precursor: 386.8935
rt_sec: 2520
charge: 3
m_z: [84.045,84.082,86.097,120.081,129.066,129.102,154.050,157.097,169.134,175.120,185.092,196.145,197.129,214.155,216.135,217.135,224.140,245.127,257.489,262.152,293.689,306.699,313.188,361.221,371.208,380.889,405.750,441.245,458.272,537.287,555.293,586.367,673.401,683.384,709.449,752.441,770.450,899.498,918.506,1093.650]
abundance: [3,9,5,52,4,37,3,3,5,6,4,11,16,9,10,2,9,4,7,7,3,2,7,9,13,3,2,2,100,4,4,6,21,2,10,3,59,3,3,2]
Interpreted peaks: 175.12 y1 +R, 262.15 y2 +S, 361.22 y3 +V, 458.27 y4 +P, 586.37 y5 +K, 293.69 y5^2, 673.40 y6 +S, 770.45 y7 +P, 257.49 y7^3, 245.13 y2-17, 441.25 y4-17, 752.44 y7-18, 224.14 b2-18, 371.21 b3-18, 555.29 b5-18, 683.38 b6-18, 214.16 a2, 380.89 p-18^3, 157.10 internal PS-28, 169.13 internal PV-28, 185.09 internal PS, 197.13 internal PV, 216.14 internal SK, 313.19 internal PSK, 84.05 imm. Q-17, 84.08 imm. K-17, 86.10 imm. L/I, 120.08 imm. F
Suggested sequence: QIFPSKPVSR (0.99)
Mods: none | Calculated monoisotopic mass: 1157.6557 Da | Explained intensity: 82% | Neutral mass: 1157.659 Da | Stretches of unproven order: Q1-F3

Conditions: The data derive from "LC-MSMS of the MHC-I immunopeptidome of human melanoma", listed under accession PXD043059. The sample derives from Homo sapiens. The sample: extract: MHC class I immunoprecipitated peptides. Digestion: none; peptides measured without protease treatment. Acquired on orbitrap.